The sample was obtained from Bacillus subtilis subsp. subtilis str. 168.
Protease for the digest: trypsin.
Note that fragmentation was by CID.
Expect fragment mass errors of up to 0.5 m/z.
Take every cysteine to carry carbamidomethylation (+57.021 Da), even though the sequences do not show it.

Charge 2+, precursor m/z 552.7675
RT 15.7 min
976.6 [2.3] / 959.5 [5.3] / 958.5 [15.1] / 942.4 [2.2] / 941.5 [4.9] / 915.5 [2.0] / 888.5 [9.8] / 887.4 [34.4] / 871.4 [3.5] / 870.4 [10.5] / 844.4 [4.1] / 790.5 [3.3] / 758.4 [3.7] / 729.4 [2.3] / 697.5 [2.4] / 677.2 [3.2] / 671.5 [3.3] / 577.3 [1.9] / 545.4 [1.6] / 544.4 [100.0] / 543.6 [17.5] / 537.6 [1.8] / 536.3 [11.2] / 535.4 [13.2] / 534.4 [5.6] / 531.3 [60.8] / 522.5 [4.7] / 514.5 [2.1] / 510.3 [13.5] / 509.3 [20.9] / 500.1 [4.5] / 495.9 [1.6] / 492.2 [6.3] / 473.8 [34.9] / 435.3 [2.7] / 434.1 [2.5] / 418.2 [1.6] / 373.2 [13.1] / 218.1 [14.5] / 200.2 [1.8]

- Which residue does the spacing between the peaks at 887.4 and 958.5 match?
  Taking the difference yields 71.1, in agreement with alanine (A), residue mass 71.0.

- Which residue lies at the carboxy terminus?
  Residue: lysine (K).

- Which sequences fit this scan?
  1. [+43.0058]-DRLENSEAK [very likely, 85%]

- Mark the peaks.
  218.1,y2
434.1,y4
790.5,y7
473.8,y8++
671.5,b5
758.4,b6
887.4,b7
958.5,b8
200.2,y2-H2O
531.3,y5-NH3
870.4,b7-NH3
941.5,b8-NH3
543.6,precursor-H2O++
871.4,b7-NH3 13C
888.5,b7 13C
942.4,b8-NH3 13C
959.5,b8 13C

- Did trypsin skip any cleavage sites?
  1, namely after R2.